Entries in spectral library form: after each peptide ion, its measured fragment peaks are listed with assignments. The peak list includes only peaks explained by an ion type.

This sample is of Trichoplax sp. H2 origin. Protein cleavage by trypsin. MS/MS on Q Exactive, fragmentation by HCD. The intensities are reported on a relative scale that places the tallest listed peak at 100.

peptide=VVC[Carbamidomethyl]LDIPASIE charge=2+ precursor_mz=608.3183
• 84.045, 5 (E-H2O immonium)
• 86.097, 100 (L/I immonium)
• 102.055, 3 (E immonium)
• 130.050, 4 (y1-H2O)
• 133.043, 4 (C(cam) immonium)
• 148.060, 40 (y1)
• 169.097, 15 (PA internal)
• 171.149, 13 (a2)
• 173.128, 15 (SI-CO internal)
• 199.144, 6 (b2)
• 201.122, 13 (SI internal)
• 238.118, 29 (PAS-H2O internal)
• 256.129, 20 (PAS internal)
• 261.144, 14 (y2)
• 274.121, 3 (C[Carbamidomethyl]L internal)
• 359.173, 7 (b3)
• 369.212, 11 (IPAS internal)
• 389.148, 30 (C[Carbamidomethyl]LD internal)
• 488.216, 7 (VC[Carbamidomethyl]LD internal)
• 502.233, 3 (C[Carbamidomethyl]LDI internal)
• 516.268, 27 (y5)
• 587.285, 6 (b5)
• 700.367, 20 (b6)
Probability correct: 0.99